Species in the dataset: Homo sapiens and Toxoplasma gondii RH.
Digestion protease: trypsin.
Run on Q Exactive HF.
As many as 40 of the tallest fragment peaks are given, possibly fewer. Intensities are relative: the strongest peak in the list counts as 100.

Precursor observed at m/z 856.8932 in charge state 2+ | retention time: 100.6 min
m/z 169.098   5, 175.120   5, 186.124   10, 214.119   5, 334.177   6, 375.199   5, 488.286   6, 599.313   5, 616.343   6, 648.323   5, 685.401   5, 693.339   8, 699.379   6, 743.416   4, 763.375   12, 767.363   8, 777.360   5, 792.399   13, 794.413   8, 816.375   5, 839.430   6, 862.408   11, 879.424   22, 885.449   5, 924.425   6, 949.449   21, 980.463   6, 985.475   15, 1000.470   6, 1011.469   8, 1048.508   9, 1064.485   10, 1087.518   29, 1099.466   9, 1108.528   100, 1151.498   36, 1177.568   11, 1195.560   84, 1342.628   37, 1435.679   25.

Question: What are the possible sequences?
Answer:
1) NVSNFSDWM(ox)QLNNK (almost certain, 99%)

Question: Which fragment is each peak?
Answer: a2 186.124; b2 214.119; y3 375.199; y4 488.286; y5-NH3 599.313; y5 616.343; y6-CH4SO 699.379; y6 763.375; y7 949.449; y8 1064.485; y9-CH4SO 1087.518; y9 1151.498

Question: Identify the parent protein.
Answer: FUN14 family domain-containing protein (BN1205_095690, B9PK23, Toxoplasma gondii), residues 57 to 70.